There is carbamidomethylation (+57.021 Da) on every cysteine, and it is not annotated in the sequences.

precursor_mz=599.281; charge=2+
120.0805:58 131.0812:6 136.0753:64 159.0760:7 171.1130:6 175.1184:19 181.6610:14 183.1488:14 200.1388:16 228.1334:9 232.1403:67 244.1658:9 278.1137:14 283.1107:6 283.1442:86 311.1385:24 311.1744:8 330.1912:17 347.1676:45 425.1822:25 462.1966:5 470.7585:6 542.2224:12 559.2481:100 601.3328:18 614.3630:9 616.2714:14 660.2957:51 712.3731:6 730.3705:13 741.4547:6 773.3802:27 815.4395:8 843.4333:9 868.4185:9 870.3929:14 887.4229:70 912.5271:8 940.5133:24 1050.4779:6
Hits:
#1 FYNLTPDDGR - confident, 99%
Modified residues: none
Molecular formula: C53H76N14O18
Calculated monoisotopic mass: 1196.5462 Da
Intensity explained: 77%
Bond coverage: 9 of 9
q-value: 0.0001
Protein: Cyclopropane mycolic acid synthase 2 (cmaA2, P9WPB5)
Protein positions: 169-178
Taxon: Mycobacterium tuberculosis
Neutral mass: 1196.547 Da
Order not fixed by the main ion series: none
Peaks accounted for:
120.0805 58 imm. F
131.0812 6 unassigned
136.0753 64 imm. Y
159.0760 7 unassigned
171.1130 6 unassigned
175.1184 19 y1
181.6610 14 unassigned
183.1488 14 unassigned
200.1388 16 int NL-CO
228.1334 9 int NL
232.1403 67 y2
244.1658 9 unassigned
278.1137 14 int YN
283.1107 6 unassigned
283.1442 86 a2
311.1385 24 b2
311.1744 8 unassigned
330.1912 17 unassigned
347.1676 45 y3
425.1822 25 b3
462.1966 5 y4
470.7585 6 unassigned
542.2224 12 y5-NH3
559.2481 100 y5
601.3328 18 unassigned
614.3630 9 unassigned
616.2714 14 unassigned
660.2957 51 y6
712.3731 6 unassigned
730.3705 13 unassigned
741.4547 6 unassigned
773.3802 27 y7
815.4395 8 unassigned
843.4333 9 unassigned
868.4185 9 unassigned
870.3929 14 y8-NH3
887.4229 70 y8
912.5271 8 unassigned
940.5133 24 unassigned
1050.4779 6 y9

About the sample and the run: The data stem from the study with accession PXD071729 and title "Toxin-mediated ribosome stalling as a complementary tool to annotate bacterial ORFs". Organism of origin: Mycobacterium tuberculosis H37Rv. Digestion protease: trypsin. Mass spectrometer used: Orbitrap Eclipse.